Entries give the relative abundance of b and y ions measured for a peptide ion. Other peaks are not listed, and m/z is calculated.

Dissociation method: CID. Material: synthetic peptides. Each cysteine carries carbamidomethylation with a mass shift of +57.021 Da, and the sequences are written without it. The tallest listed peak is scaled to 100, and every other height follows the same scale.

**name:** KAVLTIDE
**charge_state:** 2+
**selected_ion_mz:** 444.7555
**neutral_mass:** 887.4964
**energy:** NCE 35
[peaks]
148.060 | 25 [y1]; 200.139 | 3 [b2]; 263.087 | 82 [y2]; 299.208 | 30 [b3]; 313.715 | 2 [b6++]; 371.229 | 11 [b7++]
376.171 | 34 [y3]; 412.292 | 66 [b4]; 477.219 | 50 [y4]; 513.340 | 41 [b5]; 590.303 | 29 [y5]; 626.424 | 100 [b6]
689.372 | 5 [y6]; 741.451 | 75 [b7]; 760.409 | 1 [y7]

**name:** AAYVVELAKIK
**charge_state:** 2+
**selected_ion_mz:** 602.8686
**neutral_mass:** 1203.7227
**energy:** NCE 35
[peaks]
260.197 | 8 [y2]; 306.145 | 31 [b3]; 388.292 | 11 [y3]; 400.766 | 2 [y7++]; 405.213 | 25 [b4]; 450.300 | 10 [y8++]
459.329 | 23 [y4]; 504.282 | 8 [b5]; 531.832 | 52 [y9++]; 567.350 | 15 [y10++]; 572.413 | 25 [y5]; 633.324 | 8 [b6]
701.456 | 58 [y6]; 746.408 | 9 [b7]; 800.524 | 100 [y7]; 817.445 | 16 [b8]; 899.592 | 37 [y8]; 945.540 | 3 [b9]
1058.625 | 20 [b10]; 1062.656 | 9 [y9]

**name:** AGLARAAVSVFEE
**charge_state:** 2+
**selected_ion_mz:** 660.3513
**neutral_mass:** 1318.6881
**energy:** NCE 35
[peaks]
277.103 | 32 [y2]; 399.235 | 2 [b9++]; 424.171 | 40 [y3]; 448.769 | 6 [b10++]; 469.288 | 5 [b5]; 504.261 | 3 [y9++]
522.303 | 16 [b11++]; 523.240 | 10 [y4]; 539.780 | 2 [y10++]; 540.325 | 6 [b6]; 586.825 | 77 [b12++]; 596.322 | 4 [y11++]
610.272 | 56 [y5]; 611.362 | 30 [b7]; 624.833 | 12 [y12++]; 709.340 | 11 [y6]; 710.431 | 96 [b8]; 780.377 | 5 [y7]
797.463 | 16 [b9]; 851.415 | 5 [y8]; 896.531 | 100 [b10]; 1007.516 | 3 [y9]; 1043.600 | 46 [b11]; 1172.642 | 7 [b12]

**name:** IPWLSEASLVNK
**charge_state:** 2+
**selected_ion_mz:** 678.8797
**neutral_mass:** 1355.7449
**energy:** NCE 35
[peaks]
211.144 | 2 [b2]; 261.156 | 7 [y2]; 360.224 | 4 [y3]; 397.223 | 18 [b3]; 473.308 | 3 [y4]; 510.307 | 7 [b4]
560.340 | 8 [y5]; 573.811 | 9 [y10++]; 597.340 | 3 [b5]; 622.338 | 100 [y11++]; 631.377 | 11 [y6]; 726.382 | 3 [b6]
760.420 | 10 [y7]; 797.419 | 3 [b7]; 847.452 | 54 [y8]; 884.451 | 3 [b8]; 960.536 | 29 [y9]; 997.535 | 3 [b9]
1096.604 | 6 [b10]; 1146.615 | 29 [y10]; 1210.647 | 5 [b11]; 1243.668 | 4 [y11]

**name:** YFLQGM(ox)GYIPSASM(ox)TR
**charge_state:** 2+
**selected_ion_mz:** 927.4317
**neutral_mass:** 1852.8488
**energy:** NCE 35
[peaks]
311.139 | 2 [b2]; 424.223 | 2 [b3]; 510.234 | 5 [y4]; 552.282 | 2 [b4]; 581.271 | 2 [y5]; 668.303 | 2 [y6]
715.824 | 5 [y13++]; 756.339 | 3 [b6]; 765.356 | 100 [y7]; 772.366 | 10 [y14++]; 813.360 | 3 [b7]; 878.440 | 15 [y8]
976.423 | 6 [b8]; 1041.503 | 2 [y9]; 1089.507 | 26 [b9]; 1098.525 | 7 [y10]; 1245.560 | 2 [y11]; 1302.582 | 6 [y12]
1344.629 | 1 [b12]; 1431.661 | 2 [b13]

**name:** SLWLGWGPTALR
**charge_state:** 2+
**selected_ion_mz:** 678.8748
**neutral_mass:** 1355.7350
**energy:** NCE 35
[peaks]
288.203 | 7 [y2]; 359.240 | 3 [y3]; 387.203 | 33 [b3]; 485.777 | 1 [y9++]; 500.287 | 29 [b4]; 557.308 | 57 [b5]
578.817 | 69 [y10++]; 614.362 | 91 [y6]; 743.388 | 45 [b6]; 800.441 | 65 [y7]; 857.463 | 100 [y8]; 897.462 | 1 [b8]
970.547 | 33 [y9]; 998.509 | 2 [b9]; 1069.547 | 6 [b10]; 1156.626 | 6 [y10]; 1182.631 | 8 [b11]

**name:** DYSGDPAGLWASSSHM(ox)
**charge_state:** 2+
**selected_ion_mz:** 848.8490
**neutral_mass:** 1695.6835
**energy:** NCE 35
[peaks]
279.098 | 6 [b2]; 303.112 | 3 [y2]; 366.130 | 5 [b3]; 390.144 | 2 [y3]; 423.151 | 2 [b4]; 477.176 | 8 [y4]
538.178 | 27 [b5]; 564.208 | 25 [y5]; 580.264 | 20 [y11++]; 635.231 | 40 [b6]; 637.777 | 4 [y12++]; 666.288 | 8 [y13++]
706.268 | 20 [b7]; 709.804 | 42 [y14++]; 763.289 | 12 [b8]; 766.326 | 10 [b15++]; 791.336 | 11 [y15++]; 821.325 | 78 [y7]
876.373 | 51 [b9]; 934.409 | 11 [y8]; 991.430 | 33 [y9]; 1062.453 | 33 [b10]; 1133.490 | 23 [b11]; 1159.520 | 100 [y11]
1220.522 | 9 [b12]; 1274.547 | 5 [y12]; 1307.554 | 2 [b13]; 1331.568 | 8 [y13]; 1394.586 | 1 [b14]; 1418.600 | 3 [y14]